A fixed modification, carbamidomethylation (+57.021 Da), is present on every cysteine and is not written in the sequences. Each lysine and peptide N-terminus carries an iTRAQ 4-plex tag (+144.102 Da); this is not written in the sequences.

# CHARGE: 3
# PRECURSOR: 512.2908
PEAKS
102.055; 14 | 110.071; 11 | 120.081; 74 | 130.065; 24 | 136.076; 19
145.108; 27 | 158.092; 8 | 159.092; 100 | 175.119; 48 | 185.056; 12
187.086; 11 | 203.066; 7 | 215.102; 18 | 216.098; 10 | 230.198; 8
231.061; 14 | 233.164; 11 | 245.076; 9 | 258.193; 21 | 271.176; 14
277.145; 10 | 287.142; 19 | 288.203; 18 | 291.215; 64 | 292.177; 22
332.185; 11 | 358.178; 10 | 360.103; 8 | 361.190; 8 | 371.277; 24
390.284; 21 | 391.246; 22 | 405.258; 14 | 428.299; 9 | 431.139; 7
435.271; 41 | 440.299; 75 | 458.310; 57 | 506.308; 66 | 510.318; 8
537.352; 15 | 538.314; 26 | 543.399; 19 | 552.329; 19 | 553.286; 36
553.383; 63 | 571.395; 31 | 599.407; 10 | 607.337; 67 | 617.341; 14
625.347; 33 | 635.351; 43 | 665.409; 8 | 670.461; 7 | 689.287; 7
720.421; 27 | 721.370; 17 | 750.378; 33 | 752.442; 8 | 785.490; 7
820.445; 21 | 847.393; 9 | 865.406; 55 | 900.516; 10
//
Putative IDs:
* LLSLVDDEAFIR - 99%
Formula: C67[13C]3H115N16[15N]O21 | Calculated monoisotopic mass: 1533.8524 Da | Precursor mass error: -1.2 ppm | Intensity explained: 54% | Bonds covered: 11 of 11 | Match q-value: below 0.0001 | Organism: Mus musculus
Labelled peaks:
- 102.055: imm. E
- 120.081: imm. F
- 145.108: cleaved tag
- 158.092: y1-NH3
- 175.119: y1
- 203.066: int(DD-CO)
- 215.102: int(VD)
- 230.198: a1
- 231.061: int(DD)
- 245.076: int(DE)
- 258.193: b1
- 271.176: y2-NH3
- 288.203: y2
- 360.103: int(DDE)
- 371.277: b2
- 431.139: int(DDEA)
- 435.271: y3
- 440.299: b3-H2O
- 458.310: b3
- 506.308: y4
- 543.399: a4
- 553.383: b4-H2O
- 571.395: b4
- 617.341: y5-H2O
- 635.351: y5
- 670.461: b5
- 750.378: y6
- 785.490: b6
- 847.393: y7-H2O
- 865.406: y7
- 900.516: b7

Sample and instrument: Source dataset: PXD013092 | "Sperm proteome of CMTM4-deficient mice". Taxonomy: Mus musculus. Recorded for this sample: material: sperm; itraq mix: Cmtm4 knockout and wild type. Cleavage enzyme: trypsin. The instrument was Q Exactive.